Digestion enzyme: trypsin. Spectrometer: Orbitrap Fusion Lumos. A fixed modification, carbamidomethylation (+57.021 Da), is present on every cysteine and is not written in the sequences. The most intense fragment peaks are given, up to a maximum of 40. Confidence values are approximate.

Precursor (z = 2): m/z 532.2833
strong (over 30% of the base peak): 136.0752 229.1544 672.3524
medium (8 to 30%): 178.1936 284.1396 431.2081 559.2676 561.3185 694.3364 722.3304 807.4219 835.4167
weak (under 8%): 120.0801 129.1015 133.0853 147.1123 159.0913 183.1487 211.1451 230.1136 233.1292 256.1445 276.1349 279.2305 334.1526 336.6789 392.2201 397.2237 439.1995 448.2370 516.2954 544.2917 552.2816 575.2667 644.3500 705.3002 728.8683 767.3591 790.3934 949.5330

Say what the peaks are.
229.1544 y2, 136.0752 Y immonium, 672.3524 b5, 835.4167 b6, 559.2676 internal-PWFQ, 722.3304 internal-PWFQY, 284.1396 internal-PW, 807.4219 a6, 431.2081 internal-PWF, 120.0801 F immonium, 159.0913 W immonium, 544.2917 b4, 392.2201 y3, 183.1487 a2, 256.1445 internal-PW-CO, 439.1995 internal-FQY, 397.2237 b3, 276.1349 internal-FQ, 516.2954 a4, 211.1451 b2

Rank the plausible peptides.
IPWFQYPI
Match confidence: 98%

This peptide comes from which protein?
Prohibitin-2 (PHB2, Q99623), residues 72 to 79.

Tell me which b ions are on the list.
b2, b3, b4, b5 and b6.

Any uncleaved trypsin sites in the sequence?
Missed sites: 0.

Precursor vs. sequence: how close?
The calculated m/z is 532.2842, so the error is -1.7 ppm.